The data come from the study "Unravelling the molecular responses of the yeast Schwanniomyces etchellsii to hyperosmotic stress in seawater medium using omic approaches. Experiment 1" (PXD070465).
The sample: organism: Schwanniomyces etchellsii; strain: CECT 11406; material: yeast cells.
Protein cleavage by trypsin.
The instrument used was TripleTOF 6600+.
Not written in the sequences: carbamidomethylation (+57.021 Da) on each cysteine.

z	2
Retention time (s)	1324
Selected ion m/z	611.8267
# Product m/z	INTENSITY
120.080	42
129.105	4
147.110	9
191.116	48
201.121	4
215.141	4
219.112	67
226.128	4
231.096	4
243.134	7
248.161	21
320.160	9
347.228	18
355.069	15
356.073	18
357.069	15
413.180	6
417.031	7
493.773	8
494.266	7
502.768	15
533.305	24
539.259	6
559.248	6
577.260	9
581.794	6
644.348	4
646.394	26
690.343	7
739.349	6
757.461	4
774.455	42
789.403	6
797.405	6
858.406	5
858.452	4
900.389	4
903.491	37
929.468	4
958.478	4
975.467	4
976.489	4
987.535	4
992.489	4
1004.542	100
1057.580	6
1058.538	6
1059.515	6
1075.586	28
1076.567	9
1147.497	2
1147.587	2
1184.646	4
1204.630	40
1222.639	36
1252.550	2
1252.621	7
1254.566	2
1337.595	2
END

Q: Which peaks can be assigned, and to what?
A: 1004.542 = y8, 219.112 = b2, 191.116 = a2, 774.455 = y6, 120.080 = Imm-F, 903.491 = y7, 1222.639 = p, 1075.586 = y9, 646.394 = y5, 533.305 = y4, 248.161 = y2, 347.228 = y3, 502.768 = y8^2+, 320.160 = b3, 577.260 = b5, 493.773 = y8-H2O^2+, 494.266 = y8-NH3^2+, 690.343 = b6, 559.248 = b5-H2O, 1057.580 = y9-H2O, 1058.538 = b9-H2O, 1059.515 = b9-NH3, 858.406 = b7-H2O, 201.121 = int. VT, 231.096 = int. TE, 958.478 = b8-NH3

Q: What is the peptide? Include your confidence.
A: FATEQIWVTK (confidence 0.99)

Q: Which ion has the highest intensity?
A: The peak at m/z 1004.542 is assigned to y8, which represents the last 8 residues (TEQIWVTK), charge 1+.

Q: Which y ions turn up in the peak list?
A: y2, y3, y4, y5, y6, y7, y8 and y9.

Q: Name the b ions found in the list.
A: b2, b3, b5 and b6.

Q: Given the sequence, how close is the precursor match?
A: Using the theoretical m/z of 611.8270, one obtains an error of -0.4 ppm.